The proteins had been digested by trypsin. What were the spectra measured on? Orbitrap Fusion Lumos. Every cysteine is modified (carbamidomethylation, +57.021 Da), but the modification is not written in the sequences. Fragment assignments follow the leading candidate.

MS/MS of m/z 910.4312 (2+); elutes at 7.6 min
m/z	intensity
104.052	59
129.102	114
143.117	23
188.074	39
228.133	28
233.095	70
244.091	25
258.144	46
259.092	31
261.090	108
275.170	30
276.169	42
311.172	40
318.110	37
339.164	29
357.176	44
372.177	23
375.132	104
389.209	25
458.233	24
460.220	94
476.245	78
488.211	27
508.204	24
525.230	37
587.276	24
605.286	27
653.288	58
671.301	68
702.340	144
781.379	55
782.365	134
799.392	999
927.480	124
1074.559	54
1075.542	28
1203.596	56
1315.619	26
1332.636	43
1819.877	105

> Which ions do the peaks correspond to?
[(275.17, "y2 +QK"), (389.21, "y3 +N"), (476.25, "y4 +S"), (605.29, "y5 +E"), (702.34, "y6 +P"), (799.39, "y7 +P"), (927.48, "y8 +K"), (1074.56, "y9 +F"), (1203.60, "y10 +E"), (1332.64, "y11 +E"), (261.09, "b2 +ME"), (318.11, "b3 +G"), (375.13, "b4 +G"), (488.21, "b5 +I"), (129.10, "y1-H2O"), (258.14, "y2-NH3"), (458.23, "y4-H2O"), (587.28, "y5-H2O"), (781.38, "y7-H2O"), (782.37, "y7-NH3"), (1315.62, "y11-NH3"), (233.10, "a2"), (460.22, "a5"), (228.13, "internal GGI"), (244.09, "internal EGG"), (259.09, "internal EE"), (276.17, "internal FK"), (357.18, "internal EGGI"), (372.18, "internal IEE"), (525.23, "internal PPESN"), (653.29, "internal PPESNQ"), (104.05, "M immonium")]

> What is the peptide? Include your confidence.
MEGGIEEFKPPESNQK
P(correct): 0.99
Competing matches: none close

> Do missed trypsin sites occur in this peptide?
Count: 0.

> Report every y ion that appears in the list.
y2, y3, y4, y5, y6, y7, y8, y9, y10 and y11.

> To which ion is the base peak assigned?
Peak at m/z 799.392, assigned y7: the last 7 residues (PPESNQK), charge 1+.